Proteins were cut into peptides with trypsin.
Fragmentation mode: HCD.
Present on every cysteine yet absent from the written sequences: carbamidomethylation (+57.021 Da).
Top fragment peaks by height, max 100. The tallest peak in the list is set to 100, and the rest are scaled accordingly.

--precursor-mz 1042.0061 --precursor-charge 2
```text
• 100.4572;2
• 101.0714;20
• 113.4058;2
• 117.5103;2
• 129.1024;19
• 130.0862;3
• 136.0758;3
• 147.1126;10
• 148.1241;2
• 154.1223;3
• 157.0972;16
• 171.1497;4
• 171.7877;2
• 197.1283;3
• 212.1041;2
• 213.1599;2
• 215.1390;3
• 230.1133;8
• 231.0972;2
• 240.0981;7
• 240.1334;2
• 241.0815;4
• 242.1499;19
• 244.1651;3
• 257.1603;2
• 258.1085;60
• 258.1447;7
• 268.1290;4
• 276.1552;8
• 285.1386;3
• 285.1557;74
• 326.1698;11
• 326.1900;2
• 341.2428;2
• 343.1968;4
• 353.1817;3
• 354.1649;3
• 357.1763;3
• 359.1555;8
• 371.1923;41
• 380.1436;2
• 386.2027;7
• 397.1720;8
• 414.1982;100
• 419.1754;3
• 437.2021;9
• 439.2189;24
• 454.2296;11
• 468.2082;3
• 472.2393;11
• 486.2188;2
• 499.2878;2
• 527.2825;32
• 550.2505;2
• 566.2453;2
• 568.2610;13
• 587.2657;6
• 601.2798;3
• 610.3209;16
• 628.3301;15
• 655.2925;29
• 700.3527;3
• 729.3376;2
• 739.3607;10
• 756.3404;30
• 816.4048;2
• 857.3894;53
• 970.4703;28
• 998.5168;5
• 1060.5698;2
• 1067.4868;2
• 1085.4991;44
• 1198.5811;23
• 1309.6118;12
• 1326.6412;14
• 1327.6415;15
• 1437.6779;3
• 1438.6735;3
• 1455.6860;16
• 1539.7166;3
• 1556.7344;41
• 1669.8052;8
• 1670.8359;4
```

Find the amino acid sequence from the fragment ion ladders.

The precursor, m/z 1042.0061 with charge state 2+, has neutral mass 2081.998 Da.

Starting from water plus a proton (19.018), the y series reads from the C-terminus:
y1 147.1126: +128.0948 = K
y2 276.1552: +129.0426 = E
y3 439.2189: +163.0637 = Y
y4 568.2610: +129.0421 = E
y5 655.2925: +87.0315 = S
y6 756.3404: +101.0479 = T
y7 857.3894: +101.0490 = T
y8 970.4703: +113.0809 = L/I
y9 1085.4991: +115.0288 = D
y10 1198.5811: +113.0820 = L/I
y11 1326.6412: +128.0601 = Q
y12 1455.6860: +129.0448 = E
y13 1556.7344: +101.0484 = T
y14 1669.8052: +113.0708 = L/I
Last y ion to whole peptide (MH+): 413.20 = an unresolved gap

b series (read from the N-terminus; start 1.007, a proton):
b 157.0972: +156.0899 = perhaps R, or G + V (order unknown)
b 285.1557: +128.0585 = Q
b 414.1982: +129.0425 = E
b 527.2825: +113.0843 = L/I
b 628.3301: +101.0476 = T
b 998.5168: +370.1867 = an unresolved gap

Result: [gap 156.0899]QELTEQLDLTTSEYEK, incomplete where a mass is shown. Mass does not tell L from I, so L stands for either.

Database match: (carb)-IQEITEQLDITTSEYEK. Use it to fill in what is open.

156.0899 Da is (carb)-I, whose residues add up to 156.090.
Calculated mass 2082.000 Da; observed 2081.998 Da.

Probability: 85%
What each peak is: 101.0714 is immonium Q | 129.1024 is a1 | 130.0862 is y1-NH3 | 136.0758 is immonium Y | 147.1126 is y1 | 157.0972 is b1 | 197.1283 is internal-IT-H2O | 215.1390 is internal-IT | 230.1133 is internal-QE-CO | 231.0972 is internal-TE | 240.0981 is internal-QE-H2O | 242.1499 is internal-QL | 257.1603 is a2 | 258.1085 is internal-QE | 258.1447 is y2-H2O | 268.1290 is b2-NH3 | 276.1552 is y2 | 285.1557 is b2 | 353.1817 is internal-QEI-H2O | 357.1763 is internal-QLD | 359.1555 is internal-TEQ | 371.1923 is internal-QEI | 380.1436 is internal-SEY | 386.2027 is a3 | 397.1720 is b3-NH3 | 414.1982 is b3 | 419.1754 is internal-TTSE | 439.2189 is y3 | 472.2393 is internal-QEIT | 486.2188 is internal-EQLD | 499.2878 is a4 | 527.2825 is b4 | 550.2505 is y4-H2O | 568.2610 is y4 | 610.3209 is b5-H2O | 628.3301 is b5 | 655.2925 is y5 | 739.3607 is b6-H2O | 756.3404 is y6 | 857.3894 is y7 | 970.4703 is y8 | 998.5168 is b8 | 1067.4868 is y9-H2O | 1085.4991 is y9 | 1198.5811 is y10 | 1309.6118 is y11-NH3 | 1326.6412 is y11 | 1327.6415 is y11 iso1 | 1437.6779 is y12-H2O | 1438.6735 is y12-H2O iso1 | 1455.6860 is y12 | 1539.7166 is y13-NH3 | 1556.7344 is y13 | 1669.8052 is y14